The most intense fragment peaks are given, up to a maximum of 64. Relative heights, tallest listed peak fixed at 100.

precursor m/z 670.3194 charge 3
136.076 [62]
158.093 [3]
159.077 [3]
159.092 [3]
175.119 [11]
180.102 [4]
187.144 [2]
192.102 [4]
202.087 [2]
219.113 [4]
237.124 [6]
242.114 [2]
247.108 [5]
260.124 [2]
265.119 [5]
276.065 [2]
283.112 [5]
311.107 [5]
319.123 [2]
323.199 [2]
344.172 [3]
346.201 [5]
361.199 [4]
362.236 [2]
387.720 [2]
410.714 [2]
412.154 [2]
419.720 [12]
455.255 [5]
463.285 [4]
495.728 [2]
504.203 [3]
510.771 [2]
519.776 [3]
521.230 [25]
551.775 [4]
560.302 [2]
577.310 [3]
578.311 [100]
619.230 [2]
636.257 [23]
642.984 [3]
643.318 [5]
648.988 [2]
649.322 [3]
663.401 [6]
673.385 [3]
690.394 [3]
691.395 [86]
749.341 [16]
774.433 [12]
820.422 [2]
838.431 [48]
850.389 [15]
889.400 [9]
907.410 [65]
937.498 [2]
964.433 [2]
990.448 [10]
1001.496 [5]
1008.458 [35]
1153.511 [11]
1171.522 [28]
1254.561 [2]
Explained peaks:
ion	m/z
imm. Y	136.076
y1-17	158.093
int. TG	159.077
imm. W	159.092
y1	175.119
int. YT-28	237.124
int. TGT-18	242.114
int. YT-18	247.108
int. TGT	260.124
int. YT	265.119
int. DC(cam)	276.065
int. M(ox)Y-28	283.112
int. M(ox)Y	311.107
y2-17	344.172
y2	361.199
b1	362.236
int. M(ox)YT	412.154
b2	463.285
y8-18^2	495.728
y3-17	504.203
y3	521.230
b3-18	560.302
b3	578.311
y4-17	619.230
y4	636.257
precursor-64^3	648.988
precursor-64^3 isotope	649.322
a4	663.401
b4-18	673.385
b4	691.395
y5	749.341
b5-64	774.433
b5-18	820.422
b5	838.431
y6	850.389
y7-18	889.400
y7	907.410
b6-64	937.498
y8-18	990.448
b6	1001.496
y8	1008.458
y9-18	1153.511
y9	1171.522
y10-64	1254.561
Proposed sequence: (tmtpro)-GTDIM(ox)YTGTLDC(cam)WR
Match probability: 0.99
PTMs: a TMTpro tag on the N-terminus, oxidation on M5 and carbamidomethylation on C12; Calculated monoisotopic mass: 2007.9355 Da; Precursor mass error: +0.4 ppm; Matched intensity: 90%; Bonds covered: 13 of 13; Protein match: ADP/ATP translocase 2 (Slc25a5, P51881); Protein positions: 246-259; Protein's organism: Mus musculus; Precursor neutral mass: 2007.936 Da; Stretches of unproven order: none

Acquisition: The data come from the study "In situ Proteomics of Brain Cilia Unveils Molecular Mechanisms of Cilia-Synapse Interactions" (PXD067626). Material from Mus musculus was analysed. Recorded for this sample: extract: streptavidin-enriched biotinylated proteins; fraction: fraction 6. The proteins were cleaved with trypsin. Note that fragmentation was by HCD.